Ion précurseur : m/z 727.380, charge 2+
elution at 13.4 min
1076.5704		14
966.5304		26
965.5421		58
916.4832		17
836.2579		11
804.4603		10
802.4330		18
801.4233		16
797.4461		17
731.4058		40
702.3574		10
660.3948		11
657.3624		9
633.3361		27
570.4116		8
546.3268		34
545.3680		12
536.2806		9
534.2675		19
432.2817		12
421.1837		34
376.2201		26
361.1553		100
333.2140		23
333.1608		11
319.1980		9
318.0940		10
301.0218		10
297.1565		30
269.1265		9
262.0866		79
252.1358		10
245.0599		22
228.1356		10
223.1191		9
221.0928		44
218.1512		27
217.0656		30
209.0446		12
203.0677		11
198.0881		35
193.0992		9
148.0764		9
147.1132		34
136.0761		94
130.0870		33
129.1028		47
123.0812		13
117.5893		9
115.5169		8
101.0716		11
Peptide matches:
* M[Oxidation]NVQPAHDIVSVK 99%
Modifications: oxidation on M1; Formula: C62H104N18O20S; Monoisotopic mass: 1452.7395 Da; Share of listed intensity explained: 52%; Neutral mass: 1452.745 Da; Order not shown by the fragments: M1-N2, P5-A6, S11-V12
Peak annotations: 101.07 [imm Q]; 129.10 [y1-H2O]; 130.09 [y1-NH3]; 147.11 [y1]; 198.09 [b2-CH4SO]; 245.06 [b2-NH3]; 262.09 [b2]; 297.16 [b3-CH4SO]; 333.16 [a3]; 333.21 [y3]; 361.16 [b3]; 421.18 [int. PAHD]; 432.28 [y4]; 534.27 [int. PAHDI]; 545.37 [y5]; 633.34 [int. PAHDIV]; 660.39 [y6]; 797.45 [y7]; 965.54 [y9]; 1076.57 [y10-NH3]

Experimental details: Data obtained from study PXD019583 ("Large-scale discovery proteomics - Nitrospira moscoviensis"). Source organism: Nitrospira moscoviensis. Recorded for this sample: strain: M-1; genome: NZ_CP011801.1; material: cells; medium: NOB mineral salts medium with nitrite; setting: membrane bioreactor, steady state; extract: membrane protein fraction (DDM solubilised). enzyme=trypsin. MS used: Q Exactive.